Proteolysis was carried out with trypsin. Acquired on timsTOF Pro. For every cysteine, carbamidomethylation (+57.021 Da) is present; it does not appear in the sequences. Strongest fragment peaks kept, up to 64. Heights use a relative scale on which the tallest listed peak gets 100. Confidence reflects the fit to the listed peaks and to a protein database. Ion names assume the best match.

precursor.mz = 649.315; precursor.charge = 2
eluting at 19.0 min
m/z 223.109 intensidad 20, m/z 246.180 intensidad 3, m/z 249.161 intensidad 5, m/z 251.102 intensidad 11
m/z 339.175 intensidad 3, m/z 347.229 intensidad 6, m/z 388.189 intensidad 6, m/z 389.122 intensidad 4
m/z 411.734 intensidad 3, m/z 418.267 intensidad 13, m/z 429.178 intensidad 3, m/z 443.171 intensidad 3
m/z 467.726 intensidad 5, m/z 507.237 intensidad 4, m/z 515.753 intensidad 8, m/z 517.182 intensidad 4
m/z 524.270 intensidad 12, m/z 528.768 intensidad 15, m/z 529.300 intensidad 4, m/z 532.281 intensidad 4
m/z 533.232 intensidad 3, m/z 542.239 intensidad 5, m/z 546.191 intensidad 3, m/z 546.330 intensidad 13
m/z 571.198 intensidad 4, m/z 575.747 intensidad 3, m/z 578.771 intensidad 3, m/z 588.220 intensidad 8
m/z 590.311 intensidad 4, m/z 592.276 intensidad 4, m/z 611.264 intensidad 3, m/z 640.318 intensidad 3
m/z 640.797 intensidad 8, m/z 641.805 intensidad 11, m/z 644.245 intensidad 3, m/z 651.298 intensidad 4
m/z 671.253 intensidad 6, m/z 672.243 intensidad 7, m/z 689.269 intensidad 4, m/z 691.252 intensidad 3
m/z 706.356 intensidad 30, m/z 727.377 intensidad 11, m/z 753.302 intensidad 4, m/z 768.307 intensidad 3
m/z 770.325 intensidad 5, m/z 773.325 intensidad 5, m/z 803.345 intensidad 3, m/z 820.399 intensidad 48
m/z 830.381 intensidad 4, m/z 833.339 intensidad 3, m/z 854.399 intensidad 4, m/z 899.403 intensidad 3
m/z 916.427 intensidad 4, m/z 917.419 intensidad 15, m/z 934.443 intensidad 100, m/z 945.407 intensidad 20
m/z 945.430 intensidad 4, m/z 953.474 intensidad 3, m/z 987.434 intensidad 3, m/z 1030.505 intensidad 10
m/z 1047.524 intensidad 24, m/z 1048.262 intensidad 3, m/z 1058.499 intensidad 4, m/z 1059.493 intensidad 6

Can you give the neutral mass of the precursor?
Multiplying (m/z − 1.00728) by 2 gives a neutral mass of 1296.615 Da.

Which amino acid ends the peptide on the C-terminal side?
K, that is, lysine.

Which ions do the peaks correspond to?
246.180 (y2), 347.229 (y3), 418.267 (y4), 546.330 (y5), 706.356 (y6), 820.399 (y7), 934.443 (y8), 467.726 (y8^2), 1047.524 (y9), 524.270 (y9^2), 251.102 (b2), 592.276 (b5), 529.300 (y5-17), 916.427 (y8-18), 917.419 (y8-17), 1030.505 (y9-17), 515.753 (y9-17^2), 223.109 (a2), 640.318 (parent-18^2), 640.797 (parent-17^2), 389.122 (internal NNC), 517.182 (internal NNCQ)

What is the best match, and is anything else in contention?
SYINNCQATVK
Chance of being right: 99%
Could also be: n/a

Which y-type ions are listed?
y2, y3, y4, y5, y6, y7, y8 and y9.

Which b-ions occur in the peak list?
b2 and b5.

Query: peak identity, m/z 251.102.
The identity of the m/z 251.102 peak is b2: the first 2 residues (SY), charge 1+.

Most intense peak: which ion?
At m/z 934.443 the ion is y8, which denotes the last 8 residues (NNCQATVK), charge 1+.